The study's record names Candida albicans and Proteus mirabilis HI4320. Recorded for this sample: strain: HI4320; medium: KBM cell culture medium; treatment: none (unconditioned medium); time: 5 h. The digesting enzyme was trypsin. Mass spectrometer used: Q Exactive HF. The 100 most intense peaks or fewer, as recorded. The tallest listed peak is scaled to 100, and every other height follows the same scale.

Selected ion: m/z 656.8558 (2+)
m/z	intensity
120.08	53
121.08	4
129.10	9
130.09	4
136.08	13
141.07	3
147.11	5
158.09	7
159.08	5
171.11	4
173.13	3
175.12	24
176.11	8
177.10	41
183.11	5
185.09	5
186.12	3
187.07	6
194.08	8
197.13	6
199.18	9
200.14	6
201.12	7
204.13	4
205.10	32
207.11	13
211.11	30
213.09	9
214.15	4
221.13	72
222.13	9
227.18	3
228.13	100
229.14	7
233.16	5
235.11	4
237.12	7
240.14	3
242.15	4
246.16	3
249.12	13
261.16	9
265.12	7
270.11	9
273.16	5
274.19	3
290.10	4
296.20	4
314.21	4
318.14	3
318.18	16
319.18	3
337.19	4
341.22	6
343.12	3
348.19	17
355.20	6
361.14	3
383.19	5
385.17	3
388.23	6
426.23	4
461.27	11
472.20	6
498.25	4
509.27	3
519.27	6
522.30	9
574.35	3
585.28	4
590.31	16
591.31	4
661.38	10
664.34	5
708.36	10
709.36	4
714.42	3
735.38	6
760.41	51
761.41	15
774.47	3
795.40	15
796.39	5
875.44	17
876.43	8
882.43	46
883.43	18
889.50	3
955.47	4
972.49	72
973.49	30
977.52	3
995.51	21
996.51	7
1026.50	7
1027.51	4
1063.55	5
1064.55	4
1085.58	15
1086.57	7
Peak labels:
* 175.12 = y1
* 274.19 = y2
* 388.23 = y3
* 519.27 = y4
* 590.31 = y5
* 760.41 = y7
* 875.44 = y8
* 972.49 = y9
* 1085.58 = y10
* 228.13 = b2
* 341.22 = b3
* 158.09 = y1-NH3
* 955.47 = y9-NH3
* 211.11 = b2-NH3
* 200.14 = a2
* 242.15 = internal-GLA
* 270.11 = internal-PN[Deamidated]G
* 383.19 = internal-LPN[Deamidated]G
* 229.14 = b2 isotope
* 591.31 = y5 isotope
* 761.41 = y7 isotope
* 876.43 = y8 isotope
* 973.49 = y9 isotope
* 1086.57 = y10 isotope
Likeliest peptide: VQLPN[Deamidated]GLAMNVR (99%)
Elemental formula: C56H97N17O17S | Calculated mass: 1311.6969 Da | Precursor mass error: +0.1 ppm | Backbone bonds with an ion: 9 of 11 | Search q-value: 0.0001 | Species: Proteus mirabilis